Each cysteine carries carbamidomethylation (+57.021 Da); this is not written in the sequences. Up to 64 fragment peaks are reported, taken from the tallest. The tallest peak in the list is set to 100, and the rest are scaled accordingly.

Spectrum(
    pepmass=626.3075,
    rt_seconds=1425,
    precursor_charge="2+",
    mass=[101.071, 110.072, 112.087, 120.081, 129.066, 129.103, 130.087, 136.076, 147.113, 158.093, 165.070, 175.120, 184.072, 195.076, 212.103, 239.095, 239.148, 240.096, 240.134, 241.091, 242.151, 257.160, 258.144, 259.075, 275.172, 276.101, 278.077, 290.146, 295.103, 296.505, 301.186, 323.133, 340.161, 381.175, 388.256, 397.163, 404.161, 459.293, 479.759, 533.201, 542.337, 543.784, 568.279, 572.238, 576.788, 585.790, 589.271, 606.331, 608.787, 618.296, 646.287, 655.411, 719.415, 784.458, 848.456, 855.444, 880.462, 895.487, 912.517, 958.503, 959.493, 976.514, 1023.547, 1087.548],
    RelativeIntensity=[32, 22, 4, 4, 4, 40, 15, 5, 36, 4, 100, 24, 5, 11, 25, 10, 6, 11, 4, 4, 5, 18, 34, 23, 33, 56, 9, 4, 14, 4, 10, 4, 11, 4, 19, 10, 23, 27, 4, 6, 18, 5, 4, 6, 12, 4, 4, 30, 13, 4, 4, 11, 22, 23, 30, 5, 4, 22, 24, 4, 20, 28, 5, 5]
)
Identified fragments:
* 147.113 = y1 +K
* 275.172 = y2 +Q
* 388.256 = y3 +L
* 459.293 = y4 +A
* 606.331 = y5 +M(+15.99)
* 719.415 = y6 +I
* 848.456 = y7 +E
* 976.514 = y8 +Q
* 276.101 = b2 +M(+15.99)Q
* 404.161 = b3 +Q
* 533.201 = b4 +E
* 646.287 = b5 +I
* 129.103 = y1-18
* 130.087 = y1-17
* 257.160 = y2-18
* 258.144 = y2-17
* 655.411 = y6-64
* 784.458 = y7-64
* 912.517 = y8-64
* 958.503 = y8-18
* 959.493 = y8-17
* 479.759 = y8-18^2+
* 1087.548 = y9-17
* 543.784 = y9-18^2+
* 212.103 = b2-64
* 259.075 = b2-17
* 340.161 = b3-64
* 618.296 = a5
* 242.151 = internal-LQ
* 101.071 = immonium Q
ID: M(+15.99)QQEIM(+15.99)ALQK
Certainty: firm
PTMs: oxidation on M1 and oxidation on M6; Theoretical neutral mass: 1250.5999 Da; Error: +0.4 ppm; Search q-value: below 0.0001; Source protein: Membrane protein insertase YidC (FRAAL6881, Q0RAN7); Residues: 82-91; Taxon: Frankia alni; Neutral mass: 1250.600 Da; Order not shown by the fragments: M1-Q2

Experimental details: The sample was taken from Frankia alni ACN14a. Experimental condition: strain: ACN14a. Proteins were digested with trypsin. Measurements were performed with Q Exactive as the instrument.